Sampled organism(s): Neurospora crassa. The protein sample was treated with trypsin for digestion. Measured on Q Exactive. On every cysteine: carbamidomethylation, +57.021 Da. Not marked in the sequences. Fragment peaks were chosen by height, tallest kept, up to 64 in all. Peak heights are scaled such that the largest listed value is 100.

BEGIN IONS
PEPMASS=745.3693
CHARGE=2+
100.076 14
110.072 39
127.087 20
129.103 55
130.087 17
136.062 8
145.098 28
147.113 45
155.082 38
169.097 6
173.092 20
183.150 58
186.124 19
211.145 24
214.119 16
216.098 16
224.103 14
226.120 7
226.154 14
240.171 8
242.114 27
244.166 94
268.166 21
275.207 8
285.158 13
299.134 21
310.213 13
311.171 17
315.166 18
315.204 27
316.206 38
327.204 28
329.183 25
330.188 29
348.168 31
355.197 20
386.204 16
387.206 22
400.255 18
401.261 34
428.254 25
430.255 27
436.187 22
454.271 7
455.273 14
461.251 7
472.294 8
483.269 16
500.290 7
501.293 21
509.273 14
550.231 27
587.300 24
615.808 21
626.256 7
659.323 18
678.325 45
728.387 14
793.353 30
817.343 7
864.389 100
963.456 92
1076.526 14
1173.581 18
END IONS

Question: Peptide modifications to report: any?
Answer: No.

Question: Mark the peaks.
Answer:
147.113,y1
436.187,y3
550.231,y4
678.325,y5
793.353,y6
864.389,y7
963.456,y8
1076.526,y9
1173.581,y10
587.300,y10^2
615.808,y11^2
659.323,y12^2
173.092,b2
129.103,y1-18
130.087,y1-17
155.082,b2-18
242.114,b3-18
299.134,b4-18
509.273,b6-18
145.098,a2
268.166,internal GPI
310.213,internal PIV
315.166,internal ADK
355.197,internal SGPI

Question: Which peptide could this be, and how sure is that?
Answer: ATSGPIVADKNCEK
Confidence: 0.99
Not ruled out: -

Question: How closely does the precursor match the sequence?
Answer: Referenced to the computed m/z of 745.3694, the error is -0.1 ppm.